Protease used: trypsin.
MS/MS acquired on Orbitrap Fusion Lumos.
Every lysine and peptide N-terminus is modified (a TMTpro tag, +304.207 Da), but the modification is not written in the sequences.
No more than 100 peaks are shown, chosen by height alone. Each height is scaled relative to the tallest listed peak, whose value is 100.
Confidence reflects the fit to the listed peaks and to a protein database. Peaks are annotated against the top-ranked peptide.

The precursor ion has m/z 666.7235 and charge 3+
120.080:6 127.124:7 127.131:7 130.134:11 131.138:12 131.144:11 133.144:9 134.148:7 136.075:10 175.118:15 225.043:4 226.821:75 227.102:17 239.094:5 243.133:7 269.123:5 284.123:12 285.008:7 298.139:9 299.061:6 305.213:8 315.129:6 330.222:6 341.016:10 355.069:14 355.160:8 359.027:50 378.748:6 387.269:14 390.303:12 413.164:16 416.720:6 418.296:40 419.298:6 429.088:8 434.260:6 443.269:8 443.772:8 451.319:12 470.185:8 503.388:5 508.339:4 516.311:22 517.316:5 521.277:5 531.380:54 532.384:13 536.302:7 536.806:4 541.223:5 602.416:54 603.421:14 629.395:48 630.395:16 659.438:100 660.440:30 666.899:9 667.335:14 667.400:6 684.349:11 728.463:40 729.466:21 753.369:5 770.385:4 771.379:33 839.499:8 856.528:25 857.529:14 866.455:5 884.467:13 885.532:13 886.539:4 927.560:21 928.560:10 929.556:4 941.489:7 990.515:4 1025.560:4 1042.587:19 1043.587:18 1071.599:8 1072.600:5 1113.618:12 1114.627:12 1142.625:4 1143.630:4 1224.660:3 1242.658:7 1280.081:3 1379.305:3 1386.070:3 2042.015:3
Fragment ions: 175.118 (y1 +R), 387.269 (y3 +LV), 516.311 (y4 +E), 629.395 (y5 +I), 728.463 (y6 +V), 856.528 (y7 +Q), 927.560 (y8 +A), 1042.587 (y9 +D), 1113.618 (y10 +A), 1242.658 (y11 +E), 418.296 (b1 +L), 531.380 (b2 +I), 602.416 (b3 +A), 659.438 (b4 +G), 885.532 (b6 +PE), 1071.599 (b8 +AD), 1142.625 (b9 +A), 839.499 (y7-NH3), 1025.560 (y9-NH3), 1224.660 (y11-H2O), 390.303 (a1), 503.388 (a2), 227.102 (int. PE), 243.133 (int. IE), 284.123 (int. GPE), 298.139 (int. PEA), 315.129 (int. DAQ), 355.160 (int. AGPE), 413.164 (int. PEAD), 305.213 (whole tag), 127.124 (tag reporter), 127.131 (tag reporter), 130.134 (tag reporter), 131.138 (tag reporter), 131.144 (tag reporter), 133.144 (tag reporter), 134.148 (tag reporter), 419.298 (b1 M+1), 517.316 (y4 M+1), 532.384 (b2 M+1), 603.421 (b3 M+1), 630.395 (y5 M+1), 660.440 (b4 M+1), 729.466 (y6 M+1), 857.529 (y7 M+1), 886.539 (b6 M+1), 928.560 (y8 M+1), 929.556 (y8 M+2), 1043.587 (y9 M+1), 1072.600 (b8 M+1), 1114.627 (y10 M+1), 1143.630 (b9 M+1)
Interpretation: LIAGPEADAQVIELVR (very strong)
Elemental formula: C83[13C]7H153N21[15N]2O27
Error: +0.2 ppm
Cleavages seen: 14 of 15
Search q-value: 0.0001
Order not fixed by the main ion series: L14-V15